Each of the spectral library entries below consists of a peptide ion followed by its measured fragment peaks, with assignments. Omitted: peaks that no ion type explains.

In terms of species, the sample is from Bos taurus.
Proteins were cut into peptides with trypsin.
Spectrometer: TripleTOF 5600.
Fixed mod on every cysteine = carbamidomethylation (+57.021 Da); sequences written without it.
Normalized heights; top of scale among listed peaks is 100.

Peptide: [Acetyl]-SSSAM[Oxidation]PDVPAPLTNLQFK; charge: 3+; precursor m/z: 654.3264
129.101|6 [y1-H2O]
183.149|11 [internal PL-CO]
199.072|10 [b2-H2O]
211.144|6 [internal PL]
213.087|53 [internal PD]
216.098|18 [internal TN]
286.105|32 [b3-H2O]
294.182|19 [y2]
312.156|16 [internal PDV]
357.140|66 [b4-H2O]
375.157|13 [b4]
393.145|10 [internal SSAM[Oxidation]]
422.236|8 [y3]
426.236|11 [internal PLTN]
459.192|16 [internal M[Oxidation]PDV]
480.246|15 [internal PDVPA]
480.775|17 [y8^2]
504.167|10 [b5-H2O]
522.187|17 [b5]
535.329|13 [y4]
539.317|7 [internal PLTNL]
649.361|23 [y5]
716.261|10 [b7-H2O]
750.411|50 [y6]
833.329|6 [b8]
846.480|5 [y7-NH3]
863.495|26 [y7]
942.529|13 [y8-H2O]
960.547|100 [y8]
1128.646|44 [y10]
1439.768|5 [y13]
Confidence: 99%

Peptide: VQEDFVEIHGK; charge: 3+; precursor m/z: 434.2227
84.045|5 [immonium E-H2O]
102.055|3 [immonium E]
110.071|10 [immonium H]
120.080|28 [immonium F]
129.103|3 [y1-H2O]
195.086|18 [internal HG]
204.135|28 [y2]
211.108|10 [b2-NH3]
227.066|4 [internal ED-H2O]
228.134|21 [b2]
235.107|15 [internal DF-CO]
245.077|13 [internal ED]
251.150|9 [internal IH]
258.106|5 [internal QE]
263.103|6 [internal DF]
323.183|7 [y3-H2O]
341.193|57 [y3]
355.125|5 [internal QED-H2O]
357.179|3 [b3]
362.181|13 [internal EIH-H2O]
373.133|6 [internal QED]
380.193|13 [internal EIH]
392.144|6 [internal EDF]
415.232|4 [y7^2]
437.211|5 [internal EIHG]
454.275|38 [y4]
472.203|13 [b4]
472.743|3 [y8^2]
479.261|4 [internal VEIH]
491.216|6 [internal EDFV]
520.202|3 [internal QEDF]
565.307|23 [y5-H2O]
583.317|100 [y5]
591.275|7 [a5]
592.783|12 [y10-NH3^2]
602.244|11 [b5-NH3]
619.268|14 [b5]
682.388|45 [y6]
829.454|18 [y7]
944.482|12 [y8]
1055.513|9 [y9-H2O]
1073.528|6 [y9]
1183.572|39 [y10-H2O]
Confidence: 99%

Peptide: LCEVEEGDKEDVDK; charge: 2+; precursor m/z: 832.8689
86.097|40 [immonium L/I]
147.111|40 [y1]
403.164|72 [b3]
605.278|100 [y5]
613.275|40 [b5-H2O]
905.426|80 [y8]
1034.476|61 [y9]
1163.509|57 [y10]
1244.575|61 [y11-H2O]
1262.568|40 [y11]
1391.624|42 [y12]
Confidence: 99%

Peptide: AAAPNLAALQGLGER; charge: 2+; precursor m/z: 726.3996
86.097|3 [immonium L/I]
87.056|3 [immonium N]
115.086|7 [a2]
143.081|17 [b2]
169.097|4 [internal AP]
175.118|12 [y1]
184.107|7 [internal PN-CO]
187.073|3 [internal GE]
200.139|4 [internal NL-CO]
212.103|65 [internal PN]
214.119|5 [b3]
228.133|4 [internal NL]
242.149|3 [internal LQ]
256.164|4 [internal LAA]
283.141|8 [internal APN]
299.171|8 [internal NLA]
325.186|32 [internal PNL]
344.157|6 [y3-NH3]
361.182|9 [y3]
370.207|4 [internal NLAA]
396.223|14 [internal APNL]
422.239|5 [y8^2]
467.259|11 [internal PNLAA]
474.265|4 [y4]
510.304|2 [a6]
514.261|5 [y5-NH3]
521.271|3 [b6-NH3]
531.285|25 [y5]
538.297|5 [b6]
641.336|3 [y6-H2O]
642.322|11 [y6-NH3]
659.345|30 [y6]
772.428|41 [y7]
826.442|3 [y8-NH3]
843.465|78 [y8]
897.477|3 [y9-NH3]
914.503|100 [y9]
1027.587|39 [y10]
1124.601|6 [y11-NH3]
1141.630|34 [y11]
1221.660|3 [y12-NH3]
1238.683|39 [y12]
1309.717|3 [y13]
Confidence: 99%

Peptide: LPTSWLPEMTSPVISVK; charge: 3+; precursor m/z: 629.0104
147.111|23 [y1]
199.108|23 [internal PT]
211.147|18 [b2]
284.160|22 [internal SPV]
312.191|18 [b3]
321.710|23 [y6^2]
333.216|35 [y3]
365.225|12 [y7^2]
446.294|42 [y4]
557.305|29 [a5]
585.304|30 [b5]
642.412|100 [y6]
680.385|23 [b6-H2O]
698.386|70 [b6]
729.450|24 [y7]
830.494|28 [y8]
961.550|22 [y9]
1072.572|23 [y10-H2O]
1090.581|37 [y10]
1138.564|12 [b10-H2O]
1169.625|12 [y11-H2O]
1225.590|5 [b11-H2O]
Confidence: 99%

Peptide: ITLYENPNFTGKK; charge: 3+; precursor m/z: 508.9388
86.096|87 [immonium L/I]
136.076|50 [immonium Y]
186.124|5 [internal GK]
187.143|100 [a2]
197.128|13 [b2-H2O]
212.102|19 [internal NP]
215.139|44 [b2]
226.081|6 [internal EN-H2O]
244.093|4 [internal EN]
249.160|54 [internal LY-CO]
265.118|30 [internal YE-CO]
277.156|15 [internal LY]
287.172|4 [internal TGK]
293.112|26 [internal YE]
310.212|7 [b3-H2O]
332.230|9 [y3]
359.171|5 [internal PNF]
378.202|5 [internal TLY]
406.198|6 [internal LYE]
407.158|11 [internal YEN]
433.276|19 [y4]
460.219|5 [internal PNFT]
507.242|4 [internal TLYE]
580.342|33 [y5]
645.333|11 [internal PNFTGK]
655.841|18 [y11^2]
677.358|4 [y6-NH3]
694.386|12 [y6]
706.364|9 [y12^2]
773.430|4 [y7-H2O]
774.415|13 [y7-NH3]
791.441|95 [y7]
888.456|16 [y8-NH3]
905.481|59 [y8]
1016.513|8 [y9-H2O]
1017.505|16 [y9-NH3]
1034.524|65 [y9]
1180.575|12 [y10-NH3]
1197.590|61 [y10]
Confidence: 99%